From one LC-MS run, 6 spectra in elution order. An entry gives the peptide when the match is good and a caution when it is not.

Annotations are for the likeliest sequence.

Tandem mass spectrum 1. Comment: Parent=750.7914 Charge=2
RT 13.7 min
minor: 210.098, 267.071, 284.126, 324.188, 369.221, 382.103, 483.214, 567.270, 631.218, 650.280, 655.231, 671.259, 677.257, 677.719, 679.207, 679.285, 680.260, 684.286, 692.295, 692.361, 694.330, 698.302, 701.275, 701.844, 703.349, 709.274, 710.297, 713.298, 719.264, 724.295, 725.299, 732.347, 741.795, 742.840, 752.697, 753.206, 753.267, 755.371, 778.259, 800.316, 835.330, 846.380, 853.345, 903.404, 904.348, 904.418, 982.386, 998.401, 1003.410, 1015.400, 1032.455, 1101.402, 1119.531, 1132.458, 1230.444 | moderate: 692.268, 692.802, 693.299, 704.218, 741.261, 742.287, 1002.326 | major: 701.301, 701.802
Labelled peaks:
mz,ion
732.347,y6
846.380,y7
903.404,y8
1032.455,y9
267.071,b2
382.103,b3
284.126,b3-H3PO4
671.259,b7-H3PO4
701.802,p-H3PO4++
741.795,p-H2O++
742.287,p-NH3++
Putative peptide: S(ph)VDSEGNQNEDVK (probable, 95%)
Modifications: phosphorylation on S1
Calculated mass: 1499.5777 Da
Share of listed intensity explained: 28%
Cleavages seen: 6 of 12
Protein match: Synaptotagmin-10 (SYT10, Q6XYQ8)

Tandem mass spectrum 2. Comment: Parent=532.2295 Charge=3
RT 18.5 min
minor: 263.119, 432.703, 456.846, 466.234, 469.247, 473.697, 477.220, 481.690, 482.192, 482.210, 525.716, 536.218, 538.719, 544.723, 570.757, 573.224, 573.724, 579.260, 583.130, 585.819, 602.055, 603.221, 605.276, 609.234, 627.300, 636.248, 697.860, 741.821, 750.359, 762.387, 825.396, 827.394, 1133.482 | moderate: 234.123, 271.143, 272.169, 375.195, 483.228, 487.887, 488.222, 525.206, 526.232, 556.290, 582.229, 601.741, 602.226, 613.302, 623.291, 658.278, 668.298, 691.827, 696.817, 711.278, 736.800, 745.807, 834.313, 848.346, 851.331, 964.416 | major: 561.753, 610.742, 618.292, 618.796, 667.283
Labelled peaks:
mz,ion
272.169,y2
711.278,y6
848.346,y7
481.690,y8++
525.206,y9++
582.229,y10++
610.742,y11++
667.283,y12++
375.195,b3
469.247,y4-H3PO4
556.290,y5-H3PO4
636.248,y5-H2O
613.302,y6-H3PO4
750.359,y7-H3PO4
432.703,y8-H3PO4++
573.224,y10-H2O++
573.724,y10-NH3++
561.753,y11-H3PO4++
601.741,y11-H2O++
602.226,y11-NH3++
618.292,y12-H3PO4++
658.278,y12-H2O++
691.827,y13-H3PO4++
234.123,a2
526.232,p-H2O+++
482.192,y8++ isotope
Putative peptide: NFIGNSNHGSQS(ph)PR (confident, 98%)
Modifications: phosphorylation on S12
Calculated mass: 1593.6685 Da
Share of listed intensity explained: 57%
Cleavages seen: 8 of 13
Protein match: Histone-lysine N-methyltransferase MECOM (MECOM, Q03112)

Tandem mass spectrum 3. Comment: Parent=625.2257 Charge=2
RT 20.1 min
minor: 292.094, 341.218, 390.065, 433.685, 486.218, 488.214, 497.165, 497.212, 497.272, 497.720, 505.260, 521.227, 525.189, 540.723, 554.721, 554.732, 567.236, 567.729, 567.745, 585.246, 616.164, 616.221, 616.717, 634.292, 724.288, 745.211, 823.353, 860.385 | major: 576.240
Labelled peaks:
mz,ion
341.218,y3
724.288,y6
497.272,y5-H3PO4
497.212,y9-H3PO4++
616.717,p-NH3++
Putative peptide: ASS(ph)LSESS(ph)PPK (possible, 40%); or AS(ph)SLSESS(ph)PPK (unlikely, 15%); or ASS(ph)LSES(ph)SPPK (unlikely, 10%); or ASSLS(ph)ESS(ph)PPK (unlikely, 10%)

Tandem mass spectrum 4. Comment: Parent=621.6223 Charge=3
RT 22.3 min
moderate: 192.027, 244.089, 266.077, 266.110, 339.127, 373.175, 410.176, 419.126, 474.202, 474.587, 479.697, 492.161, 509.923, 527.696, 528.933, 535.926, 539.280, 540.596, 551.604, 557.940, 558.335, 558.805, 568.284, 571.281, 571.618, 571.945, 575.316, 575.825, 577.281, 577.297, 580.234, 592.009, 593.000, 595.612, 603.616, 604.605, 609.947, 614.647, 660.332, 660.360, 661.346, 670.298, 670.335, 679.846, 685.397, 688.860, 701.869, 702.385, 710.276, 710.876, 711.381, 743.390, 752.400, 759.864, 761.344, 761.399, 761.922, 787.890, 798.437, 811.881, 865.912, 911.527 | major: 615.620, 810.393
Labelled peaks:
mz,ion
798.437,y7
911.527,y8
575.316,y10++
759.864,y13++
810.393,y14++
540.596,y14+++
244.089,b2
660.360,y12-H3PO4++
710.876,y13-H3PO4++
761.399,y14-H3PO4++
865.912,y15-NH3++
615.620,p-H2O+++
711.381,y13-H3PO4++ isotope
Putative peptide: DQTTS(ph)TTHINHISTVK (likely, 70%); or DQTTST(ph)THINHISTVK (unlikely, 10%); or DQTT(ph)STTHINHISTVK (unlikely, 5%)
Protein match: Protein FAM171B (FAM171B, Q6P995)

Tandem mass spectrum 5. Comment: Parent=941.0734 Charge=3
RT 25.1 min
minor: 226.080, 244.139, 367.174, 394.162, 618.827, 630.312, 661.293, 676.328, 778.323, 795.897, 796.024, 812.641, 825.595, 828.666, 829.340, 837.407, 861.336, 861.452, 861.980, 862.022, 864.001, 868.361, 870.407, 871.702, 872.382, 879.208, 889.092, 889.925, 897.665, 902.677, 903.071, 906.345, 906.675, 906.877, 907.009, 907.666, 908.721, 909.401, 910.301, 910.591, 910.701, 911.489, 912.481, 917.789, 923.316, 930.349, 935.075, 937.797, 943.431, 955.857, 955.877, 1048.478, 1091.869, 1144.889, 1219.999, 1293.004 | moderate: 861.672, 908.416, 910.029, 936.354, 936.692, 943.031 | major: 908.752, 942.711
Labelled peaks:
mz,ion
911.489,y8
795.897,y15++
244.139,b2
955.877,b18++
837.407,y16-H3PO4++
906.877,b18-H3PO4++
908.416,p-H3PO4+++
935.075,p-H2O+++
908.752,p-H3PO4+++ isotope
Putative peptide: SRDESASETST(ph)PSEHSAAPSPQVEVR (unlikely, 15%); or S(ph)RDESASETSTPSEHSAAPSPQVEVR (unlikely, 10%); or SRDES(ph)ASETSTPSEHSAAPSPQVEVR (unlikely, 10%); or SRDESASETSTPSEHS(ph)AAPSPQVEVR (unlikely, 10%)

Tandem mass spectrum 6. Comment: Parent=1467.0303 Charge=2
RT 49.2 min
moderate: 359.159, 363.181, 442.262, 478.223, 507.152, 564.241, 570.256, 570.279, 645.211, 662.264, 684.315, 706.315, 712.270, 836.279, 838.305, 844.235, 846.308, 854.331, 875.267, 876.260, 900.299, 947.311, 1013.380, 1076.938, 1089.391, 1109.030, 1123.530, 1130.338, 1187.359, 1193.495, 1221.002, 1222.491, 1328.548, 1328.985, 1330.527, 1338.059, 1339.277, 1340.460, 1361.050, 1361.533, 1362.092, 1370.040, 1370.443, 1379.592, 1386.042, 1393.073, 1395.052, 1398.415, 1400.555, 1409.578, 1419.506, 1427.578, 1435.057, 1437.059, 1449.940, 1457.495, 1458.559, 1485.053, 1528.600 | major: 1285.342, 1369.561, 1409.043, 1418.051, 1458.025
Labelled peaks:
mz,ion
363.181,y3
478.223,y4
645.211,y5
875.267,y7
1285.342,y11
1398.415,y12
662.264,y6-H3PO4
1130.338,y10-H3PO4
1187.359,y11-H3PO4
1418.051,p-H3PO4++
1458.025,p-H2O++
Putative peptide: EDLESM(ox)DKEVDDILGEGS(ph)DDS(ph)DSEK (likely, 80%); or EDLESM(ox)DKEVDDILGEGS(ph)DDSDS(ph)EK (unlikely, 5%)
Protein match: RNA polymerase II subunit A C-terminal domain phosphatase (CTDP1, Q9Y5B0)

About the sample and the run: Sample from Homo sapiens. For digestion, trypsin was used. Instrument used: autoflex.